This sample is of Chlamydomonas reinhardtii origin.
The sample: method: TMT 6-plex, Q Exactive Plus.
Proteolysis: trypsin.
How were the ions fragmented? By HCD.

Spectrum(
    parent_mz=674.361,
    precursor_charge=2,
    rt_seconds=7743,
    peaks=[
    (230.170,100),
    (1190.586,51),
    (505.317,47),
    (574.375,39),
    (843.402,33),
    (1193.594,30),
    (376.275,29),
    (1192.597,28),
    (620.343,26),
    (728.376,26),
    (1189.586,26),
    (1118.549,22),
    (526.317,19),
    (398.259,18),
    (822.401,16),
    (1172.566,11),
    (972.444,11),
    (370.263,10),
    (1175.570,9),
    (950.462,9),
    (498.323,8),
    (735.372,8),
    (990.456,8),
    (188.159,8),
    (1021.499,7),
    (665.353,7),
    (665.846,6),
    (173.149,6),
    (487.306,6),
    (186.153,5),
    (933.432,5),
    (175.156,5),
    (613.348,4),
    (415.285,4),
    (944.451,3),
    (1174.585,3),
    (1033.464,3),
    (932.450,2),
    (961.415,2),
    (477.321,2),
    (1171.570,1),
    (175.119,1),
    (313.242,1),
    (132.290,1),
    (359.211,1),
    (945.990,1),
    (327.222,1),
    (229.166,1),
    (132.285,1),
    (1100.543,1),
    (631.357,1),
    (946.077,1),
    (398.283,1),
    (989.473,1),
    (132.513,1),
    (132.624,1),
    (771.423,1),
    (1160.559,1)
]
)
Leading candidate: [TMT6plex]-PAQSDDEK[TMT6plex] (prob. 0.99)
PTMs: a TMT 6/10/11-plex tag on the N-terminus and a TMT 6/10/11-plex tag on K8; Calculated monoisotopic mass: 1346.7084 Da; Matched intensity: 59%; Protein's organism: Chlamydomonas reinhardtii; Order taken from the database: none
Ion assignments: y1 (376.275), y2 (505.317), y3 (620.343), y4 (735.372), y5 (822.401), y6 (950.462), y7 (1021.499), b1 (327.222), b2 (398.259), b3 (526.317), b4 (613.348), b5 (728.376), b6 (843.402), b7 (972.444), y2-H2O (487.306), y6-H2O (932.450), y6-NH3 (933.432), a2 (370.263), a3 (498.323), a7 (944.451), precursor-H2O^2 (665.353), precursor-NH3^2 (665.846), tag ion (230.170)